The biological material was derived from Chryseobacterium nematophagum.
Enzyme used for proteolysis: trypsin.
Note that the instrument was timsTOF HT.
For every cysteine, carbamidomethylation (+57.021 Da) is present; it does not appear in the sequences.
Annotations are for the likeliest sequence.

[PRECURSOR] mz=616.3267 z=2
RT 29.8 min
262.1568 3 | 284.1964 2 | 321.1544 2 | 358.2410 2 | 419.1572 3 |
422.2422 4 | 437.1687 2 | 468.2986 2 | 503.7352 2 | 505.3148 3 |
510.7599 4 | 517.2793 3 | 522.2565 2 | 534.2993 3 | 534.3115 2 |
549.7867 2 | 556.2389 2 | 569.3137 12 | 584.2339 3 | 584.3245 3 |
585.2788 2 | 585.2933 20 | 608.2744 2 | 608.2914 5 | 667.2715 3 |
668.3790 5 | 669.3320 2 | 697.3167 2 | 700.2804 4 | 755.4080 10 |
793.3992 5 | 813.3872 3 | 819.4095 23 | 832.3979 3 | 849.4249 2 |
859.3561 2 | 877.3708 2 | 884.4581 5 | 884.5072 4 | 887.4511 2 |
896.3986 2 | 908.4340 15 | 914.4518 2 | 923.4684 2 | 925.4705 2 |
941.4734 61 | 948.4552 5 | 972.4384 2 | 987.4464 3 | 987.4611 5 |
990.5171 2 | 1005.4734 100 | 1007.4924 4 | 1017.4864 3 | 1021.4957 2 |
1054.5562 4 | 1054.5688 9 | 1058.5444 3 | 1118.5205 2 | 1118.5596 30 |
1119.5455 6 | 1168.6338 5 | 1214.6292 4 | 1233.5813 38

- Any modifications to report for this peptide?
  Yes, report oxidation on M8.

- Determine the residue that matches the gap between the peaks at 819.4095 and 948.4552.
  The gap amounts to 129.0457; the matching residue is glutamate (E) at residue mass 129.0426.

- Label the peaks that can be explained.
  422.2422 y3, 569.3137 y4, 819.4095 y6, 948.4552 y7, 1005.4734 y8, 1118.5596 y9, 284.1964 b3, 505.3148 y4-CH4SO, 668.3790 y5-CH4SO, 755.4080 y6-CH4SO, 884.4581 y7-CH4SO, 941.4734 y8-CH4SO, 987.4611 y8-H2O, 1054.5562 y9-CH4SO, 584.3245 prec-CH4SO++, 437.1687 int GESY

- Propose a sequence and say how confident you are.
  IIGESYFM[Oxidation]KK [high, 99%]

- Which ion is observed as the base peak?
  mz=1005.4734; ion=y8; description=the last 8 residues (GESYFMKK), charge 1+

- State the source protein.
  Outer membrane protein assembly factor BamD (bamD, A0A3M7TGE9), residues 254 to 263.